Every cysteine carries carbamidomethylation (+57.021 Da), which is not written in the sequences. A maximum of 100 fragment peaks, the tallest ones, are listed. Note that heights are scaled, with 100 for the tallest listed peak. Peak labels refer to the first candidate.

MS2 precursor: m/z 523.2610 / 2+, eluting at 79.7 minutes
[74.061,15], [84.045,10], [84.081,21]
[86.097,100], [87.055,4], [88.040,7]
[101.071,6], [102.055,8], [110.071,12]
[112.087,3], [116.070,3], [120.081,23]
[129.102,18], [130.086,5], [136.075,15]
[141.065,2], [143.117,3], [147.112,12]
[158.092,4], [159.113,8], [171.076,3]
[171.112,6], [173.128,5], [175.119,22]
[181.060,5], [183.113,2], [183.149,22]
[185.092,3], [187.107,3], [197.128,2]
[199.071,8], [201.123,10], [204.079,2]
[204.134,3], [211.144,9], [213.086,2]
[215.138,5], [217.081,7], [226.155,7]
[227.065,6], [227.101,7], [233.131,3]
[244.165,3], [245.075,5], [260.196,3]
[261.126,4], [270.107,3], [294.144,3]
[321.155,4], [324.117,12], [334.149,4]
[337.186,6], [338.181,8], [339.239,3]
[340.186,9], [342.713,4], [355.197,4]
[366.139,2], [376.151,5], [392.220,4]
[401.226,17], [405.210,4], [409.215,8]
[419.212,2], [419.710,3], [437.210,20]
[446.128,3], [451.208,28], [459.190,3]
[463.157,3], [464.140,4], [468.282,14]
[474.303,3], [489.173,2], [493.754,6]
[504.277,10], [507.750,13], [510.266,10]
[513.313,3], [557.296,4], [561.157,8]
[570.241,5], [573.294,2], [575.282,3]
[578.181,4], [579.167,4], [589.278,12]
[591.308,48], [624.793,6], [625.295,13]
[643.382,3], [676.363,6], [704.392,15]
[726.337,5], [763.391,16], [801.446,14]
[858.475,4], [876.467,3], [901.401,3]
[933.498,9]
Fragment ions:
175.119: y1
504.277: y4
591.308: y5
704.392: y6
801.446: y7
401.226: y7(2+)
245.075: b2
158.092: y1-NH3
573.294: y5-H2O
392.220: y7-H2O(2+)
227.065: b2-H2O
324.117: b3-H2O
102.055: a1
217.081: a2
84.045: imm. E-H2O
86.097: imm. L/I
88.040: imm. D
112.087: imm. R-NH3
Interpretation: EDPLSSLER 99%
Modifications: none; Chemical formula: C43H72N12O18; Theoretical neutral mass: 1044.5088 Da; Mass error: -1.2 ppm; Share of listed intensity explained: 35%; Backbone bonds with an ion: 5 of 8; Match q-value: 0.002; Protein: Innate immunity activator protein (Inava, Q7TN12); Protein's organism: Mus musculus
Likely also present: LGLSSDLVSR/2 at m/z 523.80, with b2 171.112, y4 474.303, y6 676.363, y7 763.391, y9 933.498

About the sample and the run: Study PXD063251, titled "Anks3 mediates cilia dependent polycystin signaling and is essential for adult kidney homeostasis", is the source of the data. The sample under study is from Mus musculus. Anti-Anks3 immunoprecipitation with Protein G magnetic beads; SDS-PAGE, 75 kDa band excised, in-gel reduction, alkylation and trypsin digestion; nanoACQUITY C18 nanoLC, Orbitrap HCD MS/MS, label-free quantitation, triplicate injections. Enzyme used for proteolysis: trypsin. The experiment used Q Exactive Plus as its mass spectrometer.